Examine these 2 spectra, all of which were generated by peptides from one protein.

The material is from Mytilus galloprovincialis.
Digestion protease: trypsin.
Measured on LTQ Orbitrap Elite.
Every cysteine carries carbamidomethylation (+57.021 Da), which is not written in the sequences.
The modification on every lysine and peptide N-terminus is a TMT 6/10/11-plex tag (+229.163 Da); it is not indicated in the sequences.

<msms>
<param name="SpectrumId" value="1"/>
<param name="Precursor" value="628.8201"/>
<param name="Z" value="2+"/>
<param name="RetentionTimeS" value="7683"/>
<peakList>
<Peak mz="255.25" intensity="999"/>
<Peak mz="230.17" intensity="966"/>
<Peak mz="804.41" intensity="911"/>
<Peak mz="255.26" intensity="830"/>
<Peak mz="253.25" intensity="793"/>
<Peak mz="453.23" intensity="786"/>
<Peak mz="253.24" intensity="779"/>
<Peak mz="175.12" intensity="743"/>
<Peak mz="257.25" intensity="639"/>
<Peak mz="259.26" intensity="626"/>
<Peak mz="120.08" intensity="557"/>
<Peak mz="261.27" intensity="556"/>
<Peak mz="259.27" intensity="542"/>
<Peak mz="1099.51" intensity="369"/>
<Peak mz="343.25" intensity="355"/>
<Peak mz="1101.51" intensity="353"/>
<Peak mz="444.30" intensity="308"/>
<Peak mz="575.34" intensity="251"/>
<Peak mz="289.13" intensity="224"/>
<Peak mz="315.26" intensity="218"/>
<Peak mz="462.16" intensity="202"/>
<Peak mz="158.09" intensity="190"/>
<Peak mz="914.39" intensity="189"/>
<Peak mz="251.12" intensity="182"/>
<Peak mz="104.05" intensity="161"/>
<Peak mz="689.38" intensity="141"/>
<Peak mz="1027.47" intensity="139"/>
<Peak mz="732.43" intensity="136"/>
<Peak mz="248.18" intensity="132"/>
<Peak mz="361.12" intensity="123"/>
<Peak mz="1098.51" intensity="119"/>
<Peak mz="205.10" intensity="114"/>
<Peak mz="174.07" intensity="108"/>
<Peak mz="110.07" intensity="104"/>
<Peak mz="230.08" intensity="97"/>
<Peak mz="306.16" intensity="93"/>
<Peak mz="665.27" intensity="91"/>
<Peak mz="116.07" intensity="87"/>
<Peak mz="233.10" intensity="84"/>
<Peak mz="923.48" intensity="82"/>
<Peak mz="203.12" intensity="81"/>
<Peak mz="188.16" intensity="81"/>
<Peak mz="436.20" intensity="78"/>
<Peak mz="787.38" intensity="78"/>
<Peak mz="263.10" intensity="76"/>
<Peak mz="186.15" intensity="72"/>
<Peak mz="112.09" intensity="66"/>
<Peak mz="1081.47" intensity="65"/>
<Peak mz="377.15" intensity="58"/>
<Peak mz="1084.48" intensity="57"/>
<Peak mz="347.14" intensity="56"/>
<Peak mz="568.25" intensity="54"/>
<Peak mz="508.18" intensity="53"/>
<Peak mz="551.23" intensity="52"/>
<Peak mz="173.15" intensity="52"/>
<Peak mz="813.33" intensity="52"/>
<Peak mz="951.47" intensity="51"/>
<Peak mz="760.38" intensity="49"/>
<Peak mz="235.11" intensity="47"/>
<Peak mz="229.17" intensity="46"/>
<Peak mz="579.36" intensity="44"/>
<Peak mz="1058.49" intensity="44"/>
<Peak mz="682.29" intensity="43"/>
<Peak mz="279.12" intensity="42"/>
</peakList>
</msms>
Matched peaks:
* 175.12 = y1+ +R
* 306.16 = y2+ +M
* 453.23 = y3+ +F
* 568.25 = y4+ +D
* 682.29 = y5+ +N
* 813.33 = y6+ +M
* 914.39 = y7+ +T
* 343.25 = b1+ +L
* 444.30 = b2+ +T
* 575.34 = b3+ +M
* 689.38 = b4+ +N
* 804.41 = b5+ +D
* 951.47 = b6+ +F
* 158.09 = y1-NH3+
* 289.13 = y2-NH3+
* 436.20 = y3-NH3+
* 551.23 = y4-NH3+
* 665.27 = y5-NH3+
* 787.38 = b5-NH3+
* 315.26 = a1+
* 923.48 = a6+
* 347.14 = internal-TMN
* 361.12 = internal-MND
* 377.15 = internal-NDF
* 462.16 = internal-TMND
* 508.18 = internal-MNDF
* 104.05 = immonium M
* 112.09 = immonium R-NH3
* 120.08 = immonium F
* 230.17 = tag ion
Proposed peptide: LTMNDFMR
Reliability: 0.99
Also possible: none close

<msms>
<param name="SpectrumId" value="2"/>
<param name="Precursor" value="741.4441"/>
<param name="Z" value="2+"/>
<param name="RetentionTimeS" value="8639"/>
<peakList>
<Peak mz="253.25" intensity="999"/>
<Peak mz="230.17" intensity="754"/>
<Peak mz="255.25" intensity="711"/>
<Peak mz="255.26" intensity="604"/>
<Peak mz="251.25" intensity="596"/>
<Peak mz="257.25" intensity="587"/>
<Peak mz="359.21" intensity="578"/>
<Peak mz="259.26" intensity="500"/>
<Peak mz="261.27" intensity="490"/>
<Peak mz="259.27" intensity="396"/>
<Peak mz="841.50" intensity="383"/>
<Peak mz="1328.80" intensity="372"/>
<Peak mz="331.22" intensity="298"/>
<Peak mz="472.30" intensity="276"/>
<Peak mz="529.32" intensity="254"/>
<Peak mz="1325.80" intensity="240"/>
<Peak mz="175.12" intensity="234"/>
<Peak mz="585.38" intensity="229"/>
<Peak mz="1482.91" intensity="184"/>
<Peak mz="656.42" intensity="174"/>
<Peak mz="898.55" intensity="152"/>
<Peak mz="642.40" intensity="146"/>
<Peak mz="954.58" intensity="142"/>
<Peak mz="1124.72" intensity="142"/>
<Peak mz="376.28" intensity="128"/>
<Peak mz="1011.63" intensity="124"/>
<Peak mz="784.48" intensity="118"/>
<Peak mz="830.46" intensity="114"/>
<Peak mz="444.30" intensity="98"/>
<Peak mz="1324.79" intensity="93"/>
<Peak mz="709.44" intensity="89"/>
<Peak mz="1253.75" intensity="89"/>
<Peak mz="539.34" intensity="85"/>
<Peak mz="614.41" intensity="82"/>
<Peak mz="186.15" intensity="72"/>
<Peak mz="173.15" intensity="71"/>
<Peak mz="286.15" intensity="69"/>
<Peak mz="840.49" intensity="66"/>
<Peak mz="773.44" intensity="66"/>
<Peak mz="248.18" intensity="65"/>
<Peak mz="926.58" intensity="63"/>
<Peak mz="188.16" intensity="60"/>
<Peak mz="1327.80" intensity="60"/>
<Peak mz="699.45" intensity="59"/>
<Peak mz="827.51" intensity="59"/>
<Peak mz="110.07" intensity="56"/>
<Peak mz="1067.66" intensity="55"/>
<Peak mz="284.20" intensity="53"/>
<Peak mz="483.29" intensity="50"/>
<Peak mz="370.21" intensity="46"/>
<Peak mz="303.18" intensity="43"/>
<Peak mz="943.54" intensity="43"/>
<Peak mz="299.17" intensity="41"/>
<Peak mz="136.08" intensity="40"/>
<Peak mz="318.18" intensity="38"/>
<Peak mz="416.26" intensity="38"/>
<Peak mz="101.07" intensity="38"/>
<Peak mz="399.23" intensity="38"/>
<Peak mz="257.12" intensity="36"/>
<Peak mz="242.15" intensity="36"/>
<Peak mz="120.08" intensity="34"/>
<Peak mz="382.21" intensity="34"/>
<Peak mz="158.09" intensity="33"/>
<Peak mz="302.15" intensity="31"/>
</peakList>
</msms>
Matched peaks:
* 376.28 = y1+ +K
* 539.34 = y2+ +Y
* 709.44 = y4+ +GL
* 840.49 = y5+ +M
* 359.21 = b1+ +E
* 472.30 = b2+ +L
* 529.32 = b3+ +G
* 642.40 = b4+ +I
* 773.44 = b5+ +M
* 830.46 = b6+ +G
* 943.54 = b7+ +L
* 331.22 = a1+
* 444.30 = a2+
* 614.41 = a4+
* 136.08 = immonium Y
* 230.17 = tag ion
Proposed peptide: ELGIMGLYK
Reliability: 0.99
Also possible: none close
Probable co-eluting peptide: ELLAQGLLLQR (2+), giving y1+ 175.12, y2+ 303.18, y3+ 416.26, b3+ 585.38, b4+ 656.42, y6+ 699.45, b5+ 784.48, y7+ 827.51, b6+ 841.50, y8+ 898.55, b7+ 954.58, y9+ 1011.63, b8+ 1067.66, y10+ 1124.72

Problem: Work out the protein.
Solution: dolichyl-diphosphooligosaccharide--protein glycotransferase (MGAL_10B040928, A0A8B6GD52).

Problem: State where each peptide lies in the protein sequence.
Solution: LTMNDFMR (905-912), ELGIMGLYK (972-980).

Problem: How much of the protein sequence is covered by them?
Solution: The peptides cover 17 of the 1162 residues, i.e. 1%.